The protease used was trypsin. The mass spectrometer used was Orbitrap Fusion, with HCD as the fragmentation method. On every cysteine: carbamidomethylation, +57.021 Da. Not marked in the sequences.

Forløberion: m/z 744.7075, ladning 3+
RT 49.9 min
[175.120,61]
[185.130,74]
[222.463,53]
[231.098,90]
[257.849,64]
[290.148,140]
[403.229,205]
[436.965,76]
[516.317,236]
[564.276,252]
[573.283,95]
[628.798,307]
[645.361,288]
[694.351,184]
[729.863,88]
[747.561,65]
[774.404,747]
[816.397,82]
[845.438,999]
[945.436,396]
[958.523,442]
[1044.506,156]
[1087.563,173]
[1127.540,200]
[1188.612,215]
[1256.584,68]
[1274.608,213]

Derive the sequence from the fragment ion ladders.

The precursor m/z of 744.7075 at charge 3+ translates to a neutral mass of 2231.101 Da.

Series: y; read from: C-terminus; start: water plus a proton (19.018):
y1 175.120: +156.102 = R
y2 290.148: +115.028 = D
y3 403.229: +113.081 = L/I
y4 516.317: +113.088 = L/I
y5 645.361: +129.044 = E
y6 774.404: +129.043 = E
y7 845.438: +71.034 = A
y8 958.523: +113.085 = L/I
y9 1087.563: +129.040 = E
y10 1188.612: +101.049 = T
MH+ minus the last y ion: 1043.50 = unidentified residues

Take a proton (1.007) as the start and read the b series from the N-terminus:
b2 185.130: +184.123 = a mass that would fit A + L/I
b(n) 816.397: +631.267 = unidentified residues
b(n) 945.436: +129.039 = E
b(n) 1044.506: +99.070 = V
b(n) 1274.608: +230.102 = a mass that would fit E + T, or M + V

Result: [184.123 Da][631.267 Da]EVTELAEELLDR, incomplete where a mass is shown. I and L are not distinguished.

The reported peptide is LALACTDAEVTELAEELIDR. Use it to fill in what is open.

LA weighs 184.121, for the gap of 184.123.
LAC(cam)TDA weighs 631.264, for the gap of 631.267.
Peptide mass: 2231.099 Da (calculated).

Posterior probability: 99%
Peaks accounted for: 845.438 [y7], 774.404 [y6], 958.523 [y8], 945.436 [b9], 645.361 [y5], 516.317 [y4], 1188.612 [y10], 1274.608 [b12], 403.229 [y3], 1127.540 [b11-H2O], 1087.563 [y9], 1044.506 [b10], 290.148 [y2], 231.098 [int TE], 816.397 [b8], 185.130 [b2], 1256.584 [b12-H2O], 175.120 [y1]